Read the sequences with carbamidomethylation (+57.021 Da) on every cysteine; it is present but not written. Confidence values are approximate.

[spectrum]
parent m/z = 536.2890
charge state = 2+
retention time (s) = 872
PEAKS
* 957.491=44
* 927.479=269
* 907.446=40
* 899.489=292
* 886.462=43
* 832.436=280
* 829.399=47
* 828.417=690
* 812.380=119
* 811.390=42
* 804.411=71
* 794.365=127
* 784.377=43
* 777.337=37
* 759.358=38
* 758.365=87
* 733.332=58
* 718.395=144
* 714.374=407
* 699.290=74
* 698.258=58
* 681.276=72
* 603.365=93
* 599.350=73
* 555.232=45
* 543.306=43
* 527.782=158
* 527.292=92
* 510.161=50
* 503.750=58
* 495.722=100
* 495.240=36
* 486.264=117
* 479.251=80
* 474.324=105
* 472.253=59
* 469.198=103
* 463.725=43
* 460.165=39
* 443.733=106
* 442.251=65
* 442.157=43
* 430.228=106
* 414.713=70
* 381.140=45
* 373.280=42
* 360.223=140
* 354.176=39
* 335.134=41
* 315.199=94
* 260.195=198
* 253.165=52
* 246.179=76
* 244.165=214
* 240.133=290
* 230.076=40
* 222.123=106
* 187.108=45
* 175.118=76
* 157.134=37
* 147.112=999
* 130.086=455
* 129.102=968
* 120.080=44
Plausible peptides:
#1 (-18.01)-EKNDETLIK (prob. 0.65)
Marked peaks: y1 +K 147.112, y2 +I 260.195, y3 +L 373.280, y4 +T 474.324, y5 +E 603.365, y6 +D 718.395, y7 +N 832.436, b2 +(-18.01)-EK 240.133, b3 +N 354.176, b4 +D 469.198, b6 +ET 699.290, b7 +L 812.380, y1-H2O 129.102, y1-NH3 130.086, y8-NH3(2+) 472.253, b2-H2O 222.123, b6-H2O 681.276, b7-H2O 794.365, b8-H2O 907.446, a7 784.377, internal-ND 230.076, internal-NDET 460.165

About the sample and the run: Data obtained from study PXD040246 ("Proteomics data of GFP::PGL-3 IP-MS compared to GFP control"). The sample analysed here came from Caenorhabditis elegans. Conditions of this sample: material: embryos; treatment: heat stress (26 °C); extract: GFP-Trap immunoprecipitation. Enzyme used for proteolysis: trypsin. Spectra were recorded on Orbitrap Exploris 480 using HCD fragmentation.